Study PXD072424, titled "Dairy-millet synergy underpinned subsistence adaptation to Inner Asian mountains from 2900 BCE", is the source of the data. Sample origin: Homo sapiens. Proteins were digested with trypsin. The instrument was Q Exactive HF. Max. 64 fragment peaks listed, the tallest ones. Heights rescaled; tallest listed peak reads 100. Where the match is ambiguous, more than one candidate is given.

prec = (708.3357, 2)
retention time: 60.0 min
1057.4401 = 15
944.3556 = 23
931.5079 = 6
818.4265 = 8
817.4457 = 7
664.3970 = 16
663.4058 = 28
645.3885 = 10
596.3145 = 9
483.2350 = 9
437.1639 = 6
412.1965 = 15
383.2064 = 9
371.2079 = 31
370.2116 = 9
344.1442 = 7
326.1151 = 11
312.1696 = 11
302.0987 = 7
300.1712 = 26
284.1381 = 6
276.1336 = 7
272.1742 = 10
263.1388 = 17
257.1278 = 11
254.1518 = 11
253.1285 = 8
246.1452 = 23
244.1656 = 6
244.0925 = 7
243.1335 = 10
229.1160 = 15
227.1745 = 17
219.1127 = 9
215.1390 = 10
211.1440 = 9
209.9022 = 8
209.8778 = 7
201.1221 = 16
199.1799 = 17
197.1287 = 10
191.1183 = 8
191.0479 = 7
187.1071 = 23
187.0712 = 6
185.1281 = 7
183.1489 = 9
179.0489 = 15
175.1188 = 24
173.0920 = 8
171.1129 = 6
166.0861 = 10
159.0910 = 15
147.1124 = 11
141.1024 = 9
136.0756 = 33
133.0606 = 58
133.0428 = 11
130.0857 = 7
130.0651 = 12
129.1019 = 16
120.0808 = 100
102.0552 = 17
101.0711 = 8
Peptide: DGEC[Carbamidomethyl]PWQALLIN
Conf.: fairly confident, 85%
Alternatives: anything else [doubtful, 15%]
Formula: C62H94N16O20S; Calculated monoisotopic mass: 1414.6551 Da; Precursor mass error: +1.2 ppm; Bonds covered: 5 of 11; Protein match: Coagulation factor X (F10, P00742); Location: 243-254; Specificity: one end was not made by the enzyme
Peaks accounted for:
| m/z | ion |
|---|---|
| 133.0606 | y1 |
| 944.3556 | b8 |
| 246.1452 | y2 |
| 102.0552 | imm(E) |
| 229.1160 | y2-NH3 |
| 1057.4401 | b9 |
| 159.0910 | imm(W) |
| 133.0428 | imm(C(cam)) |
| 101.0711 | imm(Q) |
| 302.0987 | b3 |